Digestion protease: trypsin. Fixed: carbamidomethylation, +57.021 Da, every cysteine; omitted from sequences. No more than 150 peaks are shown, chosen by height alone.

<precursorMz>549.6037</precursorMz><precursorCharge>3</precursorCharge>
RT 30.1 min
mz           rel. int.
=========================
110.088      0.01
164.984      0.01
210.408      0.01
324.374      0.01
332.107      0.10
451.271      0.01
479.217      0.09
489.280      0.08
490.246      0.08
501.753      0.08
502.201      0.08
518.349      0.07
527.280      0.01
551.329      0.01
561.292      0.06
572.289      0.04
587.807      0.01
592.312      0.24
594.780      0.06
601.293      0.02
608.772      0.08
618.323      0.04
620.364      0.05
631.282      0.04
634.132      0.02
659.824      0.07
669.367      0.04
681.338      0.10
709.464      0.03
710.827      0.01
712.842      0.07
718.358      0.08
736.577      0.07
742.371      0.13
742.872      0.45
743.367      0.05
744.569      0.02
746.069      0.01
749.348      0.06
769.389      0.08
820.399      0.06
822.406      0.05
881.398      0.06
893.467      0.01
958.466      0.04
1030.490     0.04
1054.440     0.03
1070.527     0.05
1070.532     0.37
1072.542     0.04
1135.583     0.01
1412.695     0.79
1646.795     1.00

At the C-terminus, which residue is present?
Arginine (R)

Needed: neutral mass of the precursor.
1645.789 Da [(m/z − 1.00728) × 3].

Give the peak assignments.
y(5): 489.280
y(6): 618.323
y(7): 749.348
y(8): 820.399
y(10): 1070.532
y(11)²⁺: 592.312
y(13): 1412.695
y(14)²⁺: 742.371
y(6)-NH3: 601.293
b(8)-NH3: 881.398
p: 1646.795

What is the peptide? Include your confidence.
YADNLLHAMEGVSAR
Certainty: 99%

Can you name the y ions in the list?
y5, y6, y7, y8, y10, y11, y13 and y14.

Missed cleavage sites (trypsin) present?
Missed cleavages: none.

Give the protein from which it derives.
Pollen-specific leucine-rich repeat extensin-like protein 2 (LOC104230891, A0A1U7X6K0, Nicotiana sylvestris), residues 123 to 137; the same sequence is also encoded elsewhere (other genes: 2).

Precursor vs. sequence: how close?
Calculated m/z 549.6034 implies an error of +0.6 ppm.